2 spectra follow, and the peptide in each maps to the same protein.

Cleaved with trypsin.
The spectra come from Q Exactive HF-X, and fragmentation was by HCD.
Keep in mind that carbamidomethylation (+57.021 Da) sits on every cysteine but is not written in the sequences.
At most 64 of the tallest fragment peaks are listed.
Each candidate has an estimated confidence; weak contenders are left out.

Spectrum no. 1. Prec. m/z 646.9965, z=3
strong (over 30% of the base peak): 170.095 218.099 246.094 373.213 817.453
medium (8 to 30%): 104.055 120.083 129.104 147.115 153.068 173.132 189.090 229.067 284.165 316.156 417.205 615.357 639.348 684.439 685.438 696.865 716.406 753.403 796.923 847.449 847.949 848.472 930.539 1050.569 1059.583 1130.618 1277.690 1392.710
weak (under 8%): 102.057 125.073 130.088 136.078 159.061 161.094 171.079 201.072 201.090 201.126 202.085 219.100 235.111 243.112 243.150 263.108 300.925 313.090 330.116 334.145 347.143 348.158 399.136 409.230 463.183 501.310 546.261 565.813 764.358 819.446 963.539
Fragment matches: 218.099 a2 | 817.453 y7 | 373.213 y3 | 246.094 b2 | 847.949 y15++ isotope | 930.539 y8 | 847.449 y15++ | 1059.583 y9 | 1130.618 y10 | 716.406 y6 | 796.923 y14++ | 696.865 y12++ | 229.067 b2-NH3 | 316.156 int(SLD) | 104.055 M immonium | 147.115 y1 | 417.205 int(TSLD) | 120.083 F immonium | 639.348 y11++ | 189.090 int(TS) | 129.104 y1-H2O | 753.403 y13++ | 1392.710 y12 | 173.132 int(SL-CO) | 615.357 y5 | 1277.690 y11 | 501.310 y4 | 347.143 b3 | 263.108 int(DF) | 102.057 E immonium | 235.111 int(DF-CO) | 243.150 int(NK) | 161.094 int(TS-CO) | 348.158 int(FAE) | 130.088 y1-NH3 | 201.126 int(SL) | 409.230 y7++ | 330.116 b3-NH3 | 565.813 y10++ | 201.090 int(AE) | 334.145 int(DFA) | 219.100 a2 isotope | 171.079 int(TS-H2O)
Possible peptides:
1. NMTSLDFAEITTNKPEK (0.99)

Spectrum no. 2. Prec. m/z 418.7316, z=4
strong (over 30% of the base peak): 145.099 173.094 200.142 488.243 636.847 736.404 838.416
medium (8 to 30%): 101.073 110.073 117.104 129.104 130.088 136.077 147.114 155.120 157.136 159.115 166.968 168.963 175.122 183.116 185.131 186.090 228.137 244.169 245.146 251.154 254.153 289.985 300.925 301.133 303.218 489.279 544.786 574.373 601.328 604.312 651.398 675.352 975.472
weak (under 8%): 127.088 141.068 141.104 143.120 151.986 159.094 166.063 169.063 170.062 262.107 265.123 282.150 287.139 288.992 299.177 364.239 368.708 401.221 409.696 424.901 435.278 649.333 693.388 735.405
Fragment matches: 145.099 a2 | 200.142 int(NI-CO) | 488.243 y8++ | 636.847 y11++ | 838.416 y7 | 173.094 b2 | 110.073 H immonium | 303.218 y2 | 675.352 y6 | 544.786 y9++ | 601.328 y10++ | 186.090 int(AN) | 975.472 y8 | 175.122 y1 | 245.146 y4++ | 136.077 Y immonium | 489.279 y4 | 185.131 int(IA) | 157.136 int(IA-CO) | 251.154 int(IH) | 228.137 int(NI) | 604.312 y5 | 301.133 int(HY) | 364.239 int(LIH) | 299.177 int(ANI) | 435.278 int(ALIH) | 693.388 y12++ | 287.139 b3 | 424.901 y11+++ | 401.221 y10+++
Possible peptides:
1. TANIALIHYADGEKR (0.99)

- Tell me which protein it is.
  Large ribosomal subunit protein uL2 (rplB, A0A1D2JV97, Brochothrix thermosphacta).

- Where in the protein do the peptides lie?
  NMTSLDFAEITTNKPEK (15-31), TANIALIHYADGEKR (88-102).

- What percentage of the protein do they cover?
  32 out of 277 residues (12%).